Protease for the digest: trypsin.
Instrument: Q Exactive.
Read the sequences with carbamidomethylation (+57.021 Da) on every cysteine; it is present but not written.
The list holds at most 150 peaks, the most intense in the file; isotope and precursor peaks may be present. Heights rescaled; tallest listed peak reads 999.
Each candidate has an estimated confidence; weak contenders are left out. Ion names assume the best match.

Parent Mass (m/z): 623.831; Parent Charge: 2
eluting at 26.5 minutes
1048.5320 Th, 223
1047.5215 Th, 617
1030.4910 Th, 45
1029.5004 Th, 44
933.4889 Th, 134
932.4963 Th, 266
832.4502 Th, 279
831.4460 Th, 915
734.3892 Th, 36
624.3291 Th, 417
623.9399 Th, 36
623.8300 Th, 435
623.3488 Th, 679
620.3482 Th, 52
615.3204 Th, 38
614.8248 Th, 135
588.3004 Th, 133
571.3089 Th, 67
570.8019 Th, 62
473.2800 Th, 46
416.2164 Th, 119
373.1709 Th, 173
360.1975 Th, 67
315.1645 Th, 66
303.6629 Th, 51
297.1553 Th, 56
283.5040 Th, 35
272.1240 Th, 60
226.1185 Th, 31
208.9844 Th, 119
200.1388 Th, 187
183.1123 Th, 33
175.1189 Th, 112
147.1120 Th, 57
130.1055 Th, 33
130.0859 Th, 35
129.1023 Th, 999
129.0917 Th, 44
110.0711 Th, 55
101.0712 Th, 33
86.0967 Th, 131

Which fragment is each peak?
175.1189 (y1 +R), 360.1975 (y3 +AN), 473.2800 (y4 +I), 620.3482 (y5 +F), 734.3892 (y6 +N), 831.4460 (y7 +P), 932.4963 (y8 +T), 1047.5215 (y9 +D), 588.3004 (y10^2 +K), 200.1388 (b2 +AK), 315.1645 (b3 +D), 416.2164 (b4 +T), 1029.5004 (y9-H2O), 1030.4910 (y9-NH3), 183.1123 (b2-NH3), 297.1553 (b3-H2O), 614.8248 (precursor-H2O^2), 623.8300 (precursor^2), 86.0967 (imm. L/I), 624.3291 (precursor^2 iso1), 832.4502 (y7 iso1), 1048.5320 (y9 iso1)

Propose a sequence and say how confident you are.
AKDTPNFIANR, 99%

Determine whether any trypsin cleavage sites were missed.
No cut occurred after K2, so the count is 1.